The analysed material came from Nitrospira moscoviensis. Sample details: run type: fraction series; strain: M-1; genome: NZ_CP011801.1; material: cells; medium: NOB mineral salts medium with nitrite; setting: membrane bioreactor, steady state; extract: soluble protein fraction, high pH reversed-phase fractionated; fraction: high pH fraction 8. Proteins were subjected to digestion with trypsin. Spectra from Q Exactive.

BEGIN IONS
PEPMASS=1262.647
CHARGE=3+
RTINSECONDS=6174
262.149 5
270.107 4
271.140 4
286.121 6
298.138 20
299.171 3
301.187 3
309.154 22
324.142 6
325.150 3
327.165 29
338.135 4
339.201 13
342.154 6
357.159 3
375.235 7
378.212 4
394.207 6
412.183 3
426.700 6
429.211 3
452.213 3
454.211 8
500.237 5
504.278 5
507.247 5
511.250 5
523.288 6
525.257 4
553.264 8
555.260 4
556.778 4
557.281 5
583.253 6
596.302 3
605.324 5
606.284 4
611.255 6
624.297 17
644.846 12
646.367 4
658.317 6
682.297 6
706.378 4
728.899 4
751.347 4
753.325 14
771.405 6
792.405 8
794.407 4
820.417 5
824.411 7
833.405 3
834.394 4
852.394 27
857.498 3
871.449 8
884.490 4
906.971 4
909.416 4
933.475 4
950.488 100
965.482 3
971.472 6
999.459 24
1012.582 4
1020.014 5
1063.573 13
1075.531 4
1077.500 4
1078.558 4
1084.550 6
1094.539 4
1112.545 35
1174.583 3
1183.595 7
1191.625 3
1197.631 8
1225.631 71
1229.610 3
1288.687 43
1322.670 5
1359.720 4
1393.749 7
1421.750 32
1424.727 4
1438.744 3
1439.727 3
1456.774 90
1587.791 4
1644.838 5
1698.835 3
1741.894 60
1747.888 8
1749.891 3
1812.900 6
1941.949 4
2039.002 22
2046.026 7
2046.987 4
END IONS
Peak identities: 262.149 (y2 +SR) | 375.235 (y3 +I) | 504.278 (y4 +E) | 605.324 (y5 +T) | 706.378 (y6 +T) | 950.488 (y8 +PF) | 1063.573 (y9 +I) | 1191.625 (y10 +Q) | 1288.687 (y11 +P) | 644.846 (y11++) | 1359.720 (y12 +A) | 1456.774 (y13 +P) | 728.899 (y13++) | 1587.791 (y14 +M) | 794.407 (y14++) | 1644.838 (y15 +G) | 1741.894 (y16 +P) | 871.449 (y16++) | 1812.900 (y17 +A) | 906.971 (y17++) | 1941.949 (y18 +E) | 971.472 (y18++) | 2039.002 (y19 +P) | 1020.014 (y19++) | 342.154 (b3 +HGF) | 611.255 (b6 +PGD) | 682.297 (b7 +A) | 753.325 (b8 +A) | 852.394 (b9 +V) | 426.700 (b9++) | 999.459 (b10 +F) | 500.237 (b10++) | 1112.545 (b11 +L) | 556.778 (b11++) | 1225.631 (b12 +L) | 1322.670 (b13 +P) | 1421.750 (b14 +V) | 1747.888 (b17 +PTQ) | 933.475 (y8-NH3) | 523.288 (y9-H2O++) | 1438.744 (y13-H2O) | 1439.727 (y13-NH3) | 1075.531 (y20-NH3++) | 1174.583 (y22-NH3++) | 324.142 (b3-H2O) | 834.394 (b9-H2O) | 1094.539 (b11-H2O) | 1084.550 (a11) | 1197.631 (a12) | 1393.749 (a14) | 270.107 (int. PGD) | 286.121 (int. PGM) | 298.138 (int. PEA) | 309.154 (int. PTQ-H2O) | 327.165 (int. PTQ) | 339.201 (int. PQI) | 357.159 (int. APGM) | 394.207 (int. PAPQ) | 412.183 (int. PGDAA) | 452.213 (int. PEAPG) | 454.211 (int. PGMPA) | 511.250 (int. PGDAAV) | 583.253 (int. PEAPGM) | 624.297 (int. PTQPEA)
Candidate: HGFPGDAAVFLLPVPTQPEAPGMPAPQIPFTTEISR
Assignment confidence: high, 99%
Competing matches: none close
Intensity explained: 85% | Bonds covered: 27 of 35 | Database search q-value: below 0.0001 | Source protein: Uncharacterized protein (NITMOv2_4591, A0A0K2GJ39) | Neutral mass: 3784.919 Da